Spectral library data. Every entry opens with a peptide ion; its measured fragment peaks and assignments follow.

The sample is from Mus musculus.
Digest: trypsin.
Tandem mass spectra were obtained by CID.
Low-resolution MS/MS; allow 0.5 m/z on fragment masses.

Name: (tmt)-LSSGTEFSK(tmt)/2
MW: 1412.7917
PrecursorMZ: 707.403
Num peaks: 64
230.30 26
315.36 13 a1
343.24 28 b1
376.34 17 y1
377.31 7
430.35 15 b2
463.42 16 y2
517.28 15 b3
535.79 19
574.18 7 b4
583.25 4
592.40 4 y3-H2O
600.25 7
610.28 43 y3
628.70 11
629.64 6
647.36 5 a5
654.84 7
667.28 11
668.35 5
672.33 31
673.63 6
675.30 15 b5
676.19 4 b5 13C
676.99 8
677.77 5
681.02 11
682.21 9
683.07 16
684.29 5
685.46 19
686.31 16
689.38 18
690.62 11
692.30 12
693.22 5
695.55 5
698.41 100 precursor-H2O^2+
701.24 6
739.31 14 y4
756.19 9
757.27 7
776.34 4 a6
804.39 44 b6
840.34 11 y5
897.34 23 y6
898.46 4 y6 13C
923.40 4 a7
951.45 13 b7
966.52 4 y7-H2O
984.34 24 y7
1038.33 14 b8
1053.53 4 y8-H2O
1056.41 11
1070.40 4
1071.58 80 y8
1184.64 20
1238.64 4
1241.64 4
1255.59 21
1256.56 37
1257.57 18
1258.55 28
1259.69 27
Chance of being right: 0.99

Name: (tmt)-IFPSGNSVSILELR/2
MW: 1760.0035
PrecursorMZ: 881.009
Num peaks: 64
288.22 9 y2
315.23 8 a1
343.24 25 b1
462.31 8 a2
490.27 40 b2
491.35 2 b2 13C
507.23 2
530.23 3 y4
542.00 2
550.84 3
607.16 2
674.37 4 b4
686.99 2
709.84 12 y13^2+
730.24 5 y6
731.26 2
828.28 2 b6-NH3
829.22 3
832.33 2
837.48 3
842.22 3
845.08 4
845.81 5
848.13 3
853.42 3
854.56 8
855.48 4
856.91 3
859.75 12
861.12 2
863.20 4
863.93 3
865.94 9
868.86 3
869.90 2
872.11 33 precursor-H2O^2+
894.32 3
916.34 4
922.77 2
923.95 4
932.64 4 b7
980.78 2
1020.82 3
1029.79 3
1030.40 4
1031.27 6
1032.20 2
1087.44 4 y10
1100.48 2 b9-H2O
1118.48 4 b9
1174.43 5
1231.79 8 b10
1271.72 100 y12
1344.56 5 b11
1418.62 49 y13
1419.68 12 y13 13C
1473.86 29 b12
1531.77 5
1586.73 7 b13
1602.66 3
1603.70 8
1604.70 5
1605.65 6
1606.91 7
Chance of being right: 0.99

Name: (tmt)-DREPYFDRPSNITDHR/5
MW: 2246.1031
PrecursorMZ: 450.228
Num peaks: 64
156.72 3
175.16 2
264.66 2
265.36 4
301.85 2
312.25 17 y2
313.34 4
315.84 6
345.28 2
365.97 3
380.58 4
397.94 2
409.21 2
415.41 10
419.66 4
424.09 10
427.28 17 y3
428.39 6 y3 13C
429.45 2
432.22 2
433.05 4
434.29 3
435.15 2
437.09 10 b8^3+ or b5-H2O^2+
438.24 7
439.43 2
440.65 3
441.69 10
443.36 22
444.54 12
445.80 4
446.73 4
456.15 5
476.23 2
477.06 4
480.68 2
489.22 2
498.34 2
510.23 1
512.33 2
519.51 4
523.72 3
526.97 4
528.15 11 y4
529.14 3 y4 13C
530.44 3
533.95 2
535.46 2
536.50 100 b11^3+
540.00 4
551.36 2
553.41 2
559.41 5
564.87 13
574.18 57 b12^3+
576.90 6
592.99 2
595.96 2
597.09 4
601.85 3
607.85 4
640.51 2
646.25 17 b14^3+ or b8-H2O^2+
820.21 1
Chance of being right: 0.99

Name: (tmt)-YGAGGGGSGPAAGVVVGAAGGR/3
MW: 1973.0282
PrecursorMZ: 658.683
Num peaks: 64
232.17 7 y2
289.21 18 y3
290.28 2
360.17 19 y4
361.23 4 y4 13C
431.21 33 y5
432.15 6
438.27 3
470.04 3
488.15 56 y6
489.22 13 y6 13C
498.27 2
530.23 2
531.37 10 b11^2+
541.29 3 y13^2+
558.01 8
566.96 38 b12^2+
569.63 4 y14^2+
570.40 3
587.17 21 y7
588.32 7 y7 13C
595.46 18 b13^2+
606.23 3
624.00 10
625.11 3
626.88 100
628.51 4
630.61 2
632.62 20
635.05 2
636.86 5
637.79 7
641.21 11
642.24 3
645.03 70 b14^2+
646.38 3
647.56 2
649.78 8
650.56 4
652.93 19 precursor-H2O^3+
654.61 3
685.30 2
686.29 22 y8
687.20 6 y8 13C
694.54 77 b15^2+
743.65 51
744.29 71 b16^2+
749.06 4
764.01 3
772.21 35 b17^2+
772.89 31
773.77 4
785.38 4 y9
808.15 54 b18^2+
836.15 3
842.26 16 y10
843.57 93 b19^2+
871.52 4
872.21 20 b20^2+
893.21 2 b9
900.81 5
988.54 2
1133.27 2
1162.25 2
Chance of being right: 0.99